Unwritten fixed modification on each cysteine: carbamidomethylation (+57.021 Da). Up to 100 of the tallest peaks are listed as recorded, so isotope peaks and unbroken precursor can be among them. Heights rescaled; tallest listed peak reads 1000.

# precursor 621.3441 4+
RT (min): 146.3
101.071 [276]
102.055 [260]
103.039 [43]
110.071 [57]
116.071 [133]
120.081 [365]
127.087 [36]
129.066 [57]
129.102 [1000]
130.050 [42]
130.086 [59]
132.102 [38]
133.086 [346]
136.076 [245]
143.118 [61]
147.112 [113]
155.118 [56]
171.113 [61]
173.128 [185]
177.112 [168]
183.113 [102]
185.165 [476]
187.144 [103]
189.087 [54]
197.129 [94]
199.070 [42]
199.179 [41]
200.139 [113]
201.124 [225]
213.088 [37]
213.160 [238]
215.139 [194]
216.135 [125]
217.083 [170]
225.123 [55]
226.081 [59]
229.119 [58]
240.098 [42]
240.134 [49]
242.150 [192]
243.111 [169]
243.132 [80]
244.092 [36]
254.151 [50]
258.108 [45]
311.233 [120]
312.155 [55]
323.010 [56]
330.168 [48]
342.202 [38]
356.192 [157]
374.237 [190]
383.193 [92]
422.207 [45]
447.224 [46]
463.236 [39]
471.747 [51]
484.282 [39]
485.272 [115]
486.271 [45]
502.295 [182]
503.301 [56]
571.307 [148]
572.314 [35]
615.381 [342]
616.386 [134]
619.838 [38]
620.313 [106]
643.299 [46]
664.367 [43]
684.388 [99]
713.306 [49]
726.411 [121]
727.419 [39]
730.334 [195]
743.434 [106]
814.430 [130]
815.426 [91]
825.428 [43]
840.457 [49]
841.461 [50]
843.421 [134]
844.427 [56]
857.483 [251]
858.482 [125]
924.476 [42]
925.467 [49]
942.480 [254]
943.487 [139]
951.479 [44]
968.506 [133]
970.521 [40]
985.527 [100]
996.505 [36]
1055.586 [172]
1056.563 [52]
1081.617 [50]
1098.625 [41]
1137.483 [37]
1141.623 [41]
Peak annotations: 147.112 [y1]; 374.237 [y3]; 502.295 [y4]; 615.381 [y5]; 743.434 [y6]; 857.483 [y7]; 985.527 [y8]; 1098.625 [y9]; 213.160 [b2]; 814.430 [b8]; 942.480 [b9]; 471.747 [b9^2]; 1055.586 [b10]; 129.102 [y1-H2O]; 130.086 [y1-NH3]; 485.272 [y4-NH3]; 726.411 [y6-NH3]; 840.457 [y7-NH3]; 968.506 [y8-NH3]; 1081.617 [y9-NH3]; 924.476 [b9-H2O]; 925.467 [b9-NH3]; 463.236 [b9-NH3^2]; 185.165 [a2]; 240.098 [int. EGA-H2O]; 258.108 [int. EGA]; 312.155 [int. ISE-H2O]; 330.168 [int. ISE]; 356.192 [int. IQN]; 101.071 [immonium Q]; 102.055 [immonium E]; 486.271 [y4-NH3 M+1]; 503.301 [y4 M+1]; 616.386 [y5 M+1]; 727.419 [y6-NH3 M+1]; 815.426 [b8 M+1]; 841.461 [y7-NH3 M+1]; 858.482 [y7 M+1]; 943.487 [b9 M+1]
Peptide matches:
- VLSKEGAEQIISEIQNQLQNLK [confident]
Theoretical neutral mass: 2481.3439 Da | Mass error: +1.4 ppm | Bonds covered: 12 of 21 | Source protein: Transition state regulatory protein AbrB (abrB, P08874) | Position in protein: 75-96 | Order taken from the database: V1-L2, S3-E8, I11-E13, N20-L21

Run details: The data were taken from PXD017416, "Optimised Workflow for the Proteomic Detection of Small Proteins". This sample is of Bacillus subtilis subsp. subtilis str. 168 origin. Experimental condition: strain: 168 trp+; material: cells (intracellular proteins); extract: Lys-C digest; method: Q Exactive, HCD. Ions fragmented via HCD.